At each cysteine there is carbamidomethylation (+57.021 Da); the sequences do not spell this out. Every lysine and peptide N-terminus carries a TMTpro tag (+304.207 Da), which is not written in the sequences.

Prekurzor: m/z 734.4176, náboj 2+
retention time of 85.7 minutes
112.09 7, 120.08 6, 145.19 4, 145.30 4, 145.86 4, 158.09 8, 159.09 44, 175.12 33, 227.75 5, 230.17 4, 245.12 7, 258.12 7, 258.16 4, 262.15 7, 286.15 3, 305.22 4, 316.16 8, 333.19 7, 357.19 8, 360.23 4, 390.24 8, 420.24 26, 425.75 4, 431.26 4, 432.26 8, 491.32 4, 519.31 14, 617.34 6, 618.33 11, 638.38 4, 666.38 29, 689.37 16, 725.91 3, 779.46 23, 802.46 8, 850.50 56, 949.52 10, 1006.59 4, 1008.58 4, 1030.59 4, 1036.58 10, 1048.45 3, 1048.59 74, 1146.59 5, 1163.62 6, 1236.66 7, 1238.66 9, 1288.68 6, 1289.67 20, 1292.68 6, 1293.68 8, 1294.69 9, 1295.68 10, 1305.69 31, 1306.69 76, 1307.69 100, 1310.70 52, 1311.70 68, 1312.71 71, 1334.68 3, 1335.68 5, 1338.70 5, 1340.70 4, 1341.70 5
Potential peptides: {"DVFLAWVASR": 0.99}
Modified residues: only the fixed ones | Elemental formula: C63[13C]7H107N15[15N]2O17 | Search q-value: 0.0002 | Protein: TOX high mobility group box family member 4 (TOX4, O94842) | Location: 603-612 | Organism: Homo sapiens | Residues the ladder does not order: none
Assignments: 112.09: Imm-R-NH3 | 120.08: Imm-F | 158.09: y1-NH3+ | 159.09: Imm-W | 175.12: y1+ | 245.12: y2-NH3+ | 258.12: int AW | 258.16: int WV-CO | 262.15: y2+ | 286.15: int WV | 305.22: cleaved tag | 316.16: y3-NH3+ | 333.19: y3+ | 357.19: int AWV | 360.23: int VFL | 420.24: b1+ | 431.26: int VFLA | 432.26: y4+ | 491.32: a2+ | 519.31: b2+ | 618.33: y5+ | 638.38: a3+ | 666.38: b3+ | 689.37: y6+ | 779.46: b4+ | 802.46: y7+ | 850.50: b5+ | 949.52: y8+ | 1008.58: a6+ | 1030.59: y9-H2O+ | 1036.58: b6+ | 1048.59: y9+

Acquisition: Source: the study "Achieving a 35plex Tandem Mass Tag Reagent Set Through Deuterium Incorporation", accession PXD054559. The sample analysed here came from Homo sapiens. Recorded for this sample: material: cells. Digestion enzyme: trypsin. Peptides were fragmented with HCD.